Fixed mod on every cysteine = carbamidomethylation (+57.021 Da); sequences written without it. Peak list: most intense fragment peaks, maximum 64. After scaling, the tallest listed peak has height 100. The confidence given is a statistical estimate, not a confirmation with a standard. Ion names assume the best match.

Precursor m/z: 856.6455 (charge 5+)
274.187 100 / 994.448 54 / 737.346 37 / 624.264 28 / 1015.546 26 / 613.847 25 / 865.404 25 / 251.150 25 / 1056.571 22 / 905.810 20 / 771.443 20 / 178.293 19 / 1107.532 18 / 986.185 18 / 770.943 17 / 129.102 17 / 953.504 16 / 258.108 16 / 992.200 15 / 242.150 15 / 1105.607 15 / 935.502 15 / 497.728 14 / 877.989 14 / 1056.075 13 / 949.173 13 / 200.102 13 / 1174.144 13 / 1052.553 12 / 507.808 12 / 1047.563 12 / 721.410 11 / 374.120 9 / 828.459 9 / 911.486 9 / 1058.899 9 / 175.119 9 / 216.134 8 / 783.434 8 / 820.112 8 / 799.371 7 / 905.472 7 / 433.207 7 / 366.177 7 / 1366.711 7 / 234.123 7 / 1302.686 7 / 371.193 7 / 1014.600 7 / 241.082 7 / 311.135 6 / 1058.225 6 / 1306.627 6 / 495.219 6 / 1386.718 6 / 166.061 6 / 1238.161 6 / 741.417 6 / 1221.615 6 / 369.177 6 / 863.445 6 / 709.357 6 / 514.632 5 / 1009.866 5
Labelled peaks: y1+ = 175.119 | y2+ = 274.187 | y9+ = 1014.600 | y9++ = 507.808 | y11++ = 613.847 | y13++ = 721.410 | y14++ = 770.943 | y15++ = 828.459 | y16++ = 877.989 | y17++ = 935.502 | y19++ = 1056.075 | y20++ = 1105.607 | y21++ = 1174.144 | y22++ = 1238.161 | y23++ = 1302.686 | y24++ = 1366.711 | y24+++ = 911.486 | y25+++ = 949.173 | y27+++ = 1015.546 | y28+++ = 1058.225 | b2+ = 251.150 | b3+ = 366.177 | b4+ = 495.219 | b5+ = 624.264 | b6+ = 737.346 | b6++ = 369.177 | b7+ = 865.404 | b7++ = 433.207 | b8+ = 994.448 | b8++ = 497.728 | b9+ = 1107.532 | b11+ = 1306.627 | y19-NH3++ = 1047.563 | internal-QA = 200.102 | internal-SK = 216.134 | internal-IQ = 242.150 | internal-QE = 258.108 | internal-EIQ = 371.193 | internal-DEE = 374.120 | y14++ isotope = 771.443 | y19++ isotope = 1056.571
Peptide: LHDEEIQELQAQIQEQHVQIDVDVSKPDLTAALRDVR
Confidence: firm, 99%
Elemental formula: C183H300N54O64
Monoisotopic mass: 4278.1880 Da
Precursor mass error: +0.7 ppm
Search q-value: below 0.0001
From protein: Vimentin (Vim, P20152)
Residues: 237-273
Taxon: Mus musculus
Order taken from the database: L1-H2, Q19-I20, S25-K26, P27-D28, L29-D35

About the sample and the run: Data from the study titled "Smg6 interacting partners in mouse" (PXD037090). Taxon: Mus musculus. The sample: material: chromatoid body from testis; genotype: Smg6 germ-cell conditional knockout (Ngn3-Cre); extract: DDX4 immunoprecipitation (chromatoid body isolation). Protease for the digest: trypsin. Tandem mass spectra were obtained on LTQ Orbitrap Elite by means of HCD fragmentation.